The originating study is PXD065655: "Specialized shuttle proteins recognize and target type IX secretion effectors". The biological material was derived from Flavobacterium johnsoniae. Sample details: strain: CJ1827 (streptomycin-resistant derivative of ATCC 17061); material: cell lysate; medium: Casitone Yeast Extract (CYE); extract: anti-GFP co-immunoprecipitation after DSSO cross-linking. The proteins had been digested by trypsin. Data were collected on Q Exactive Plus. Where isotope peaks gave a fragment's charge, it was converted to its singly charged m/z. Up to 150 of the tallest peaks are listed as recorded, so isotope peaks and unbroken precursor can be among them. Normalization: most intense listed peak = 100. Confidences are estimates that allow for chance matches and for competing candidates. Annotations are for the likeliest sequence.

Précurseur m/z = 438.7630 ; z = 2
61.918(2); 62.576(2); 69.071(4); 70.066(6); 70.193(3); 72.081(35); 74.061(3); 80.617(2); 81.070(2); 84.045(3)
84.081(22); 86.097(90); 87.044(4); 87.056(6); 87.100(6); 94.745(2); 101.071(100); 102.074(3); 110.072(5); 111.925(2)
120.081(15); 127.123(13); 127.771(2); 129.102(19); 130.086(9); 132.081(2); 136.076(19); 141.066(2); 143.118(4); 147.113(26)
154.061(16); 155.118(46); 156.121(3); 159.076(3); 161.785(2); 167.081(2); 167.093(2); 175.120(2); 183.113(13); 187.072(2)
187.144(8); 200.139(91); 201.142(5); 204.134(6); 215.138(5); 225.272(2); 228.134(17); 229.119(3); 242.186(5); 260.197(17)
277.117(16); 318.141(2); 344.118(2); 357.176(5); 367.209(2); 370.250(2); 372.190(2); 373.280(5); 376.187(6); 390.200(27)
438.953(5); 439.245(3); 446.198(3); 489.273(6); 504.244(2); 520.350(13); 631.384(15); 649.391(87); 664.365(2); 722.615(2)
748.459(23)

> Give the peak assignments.
* 147.113 = y1 +K
* 260.197 = y2 +L
* 373.280 = y3 +L
* 520.350 = y4 +F
* 649.391 = y5 +E
* 748.459 = y6 +V
* 228.134 = b2 +[+57.0215]-AV
* 357.176 = b3 +E
* 504.244 = b4 +F
* 129.102 = y1-H2O
* 130.086 = y1-NH3
* 242.186 = y2-H2O
* 631.384 = y5-H2O
* 101.071 = a1
* 200.139 = a2
* 229.119 = internal VE
* 277.117 = internal EF
* 372.190 = internal EFL-H2O
* 376.187 = internal VEF
* 390.200 = internal EFL
* 489.273 = internal VEFL
* 72.081 = V immonium
* 84.045 = E-H2O immonium
* 84.081 = K-NH3 immonium
* 86.097 = L/I immonium
* 120.081 = F immonium
* 87.100 = L/I immonium M+1
* 102.074 = a1 M+1
* 201.142 = a2 M+1

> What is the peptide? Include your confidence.
[+57.0215]-AVEFLLK
Match probability: 85%

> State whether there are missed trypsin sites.
None present.

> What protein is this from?
chitinase (SAMN05444388_102313, A0A1M5IZ07), residues 234 to 240.

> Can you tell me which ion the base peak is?
The ion a1 gives the peak at m/z 101.071; it corresponds to the first residue (A), charge 1+, minus CO.

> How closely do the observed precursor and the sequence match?
The error is -0.2 ppm, given a calculated m/z of 438.7631.